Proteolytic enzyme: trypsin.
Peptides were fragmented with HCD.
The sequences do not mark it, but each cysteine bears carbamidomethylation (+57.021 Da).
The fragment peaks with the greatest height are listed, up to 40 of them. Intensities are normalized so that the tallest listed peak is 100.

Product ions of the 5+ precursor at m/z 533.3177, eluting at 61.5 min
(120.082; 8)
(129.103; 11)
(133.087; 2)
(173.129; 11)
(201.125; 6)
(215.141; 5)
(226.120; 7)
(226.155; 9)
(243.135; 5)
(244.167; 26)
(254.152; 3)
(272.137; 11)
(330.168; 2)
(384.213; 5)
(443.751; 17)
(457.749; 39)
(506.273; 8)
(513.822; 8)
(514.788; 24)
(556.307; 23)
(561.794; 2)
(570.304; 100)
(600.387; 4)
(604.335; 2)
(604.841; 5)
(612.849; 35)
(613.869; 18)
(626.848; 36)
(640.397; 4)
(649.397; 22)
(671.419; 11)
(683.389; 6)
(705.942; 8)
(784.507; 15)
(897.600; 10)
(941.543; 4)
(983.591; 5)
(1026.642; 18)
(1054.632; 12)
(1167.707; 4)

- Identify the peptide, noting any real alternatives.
  RDERPLFPQILASIELLARSLPK - secure, 99%

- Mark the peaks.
  120.082 imm(F), 129.103 y1-18, 173.129 int SI-28, 201.125 int SI, 215.141 int IE-28, 226.120 int PQ, 226.155 y2-18, 243.135 int IE, 244.167 y2, 272.137 b2, 330.168 int SIE, 384.213 b6^2+, 457.749 b7^2+, 506.273 b8^2+, 513.822 y9^2+, 561.794 b9-17^2+, 570.304 b9^2+, 600.387 y5, 626.848 b10^2+, 640.397 y12-18^2+, 649.397 y12^2+, 671.419 y6, 683.389 b11^2+, 705.942 y13^2+, 784.507 y7, 897.600 y8, 1026.642 y9

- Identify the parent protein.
  Serine/threonine-protein kinase B-raf (BRAF, P15056), residues 701 to 723.

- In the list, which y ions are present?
  y2, y5, y6, y7, y8, y9, y12 and y13.